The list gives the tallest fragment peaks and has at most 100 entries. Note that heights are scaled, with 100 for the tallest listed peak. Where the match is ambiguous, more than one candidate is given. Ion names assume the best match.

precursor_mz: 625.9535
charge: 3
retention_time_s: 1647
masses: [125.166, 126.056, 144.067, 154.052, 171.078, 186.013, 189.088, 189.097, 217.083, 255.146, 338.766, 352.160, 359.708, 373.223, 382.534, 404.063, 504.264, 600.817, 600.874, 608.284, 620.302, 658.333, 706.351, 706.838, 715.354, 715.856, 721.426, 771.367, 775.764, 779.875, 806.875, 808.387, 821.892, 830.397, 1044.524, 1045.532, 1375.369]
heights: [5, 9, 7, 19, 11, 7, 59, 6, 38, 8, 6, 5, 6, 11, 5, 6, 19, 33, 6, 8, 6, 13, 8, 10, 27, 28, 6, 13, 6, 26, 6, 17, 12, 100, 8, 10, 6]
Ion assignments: 373.223 is y(3) +TPR | 504.264 is y(4) +M | 1044.524 is y(9) | 600.817 is y(10)²⁺ +R | 658.333 is y(11)²⁺ +D | 715.354 is y(12)²⁺ +N | 779.875 is y(13)²⁺ +E | 830.397 is y(14)²⁺ +T | 217.083 is b(2) +SE | 255.146 is y(2)-NH3 | 706.351 is y(12)-H2O²⁺ | 706.838 is y(12)-NH3²⁺ | 771.367 is y(13)-NH3²⁺ | 821.892 is y(14)-NH3²⁺ | 189.088 is a(2) | 715.856 is y(12)²⁺ 13C | 1045.532 is y(9) 13C
Candidate: SETENDRPSENIMTPR 0.99
Mods: none | Calculated monoisotopic mass: 1874.8429 Da | Cleavages seen: 8 of 15 | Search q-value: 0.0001 | Species: Trichoplusia ni | Measured neutral mass: 1874.839 Da | Stretches of unproven order: S1-E2, P8-I12, T14-R16

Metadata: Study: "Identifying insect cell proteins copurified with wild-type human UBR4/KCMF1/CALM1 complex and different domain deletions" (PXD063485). The analysed material came from Trichoplusia ni. Conditions of this sample: strain: High Five cells; material: purified recombinant human UBR4/KCMF1/CALM1 complex with copurified insect proteins; extract: HisTrap affinity and size-exclusion purification. The peptides come from proteins digested with trypsin. Setup: Orbitrap Exploris 480, HCD.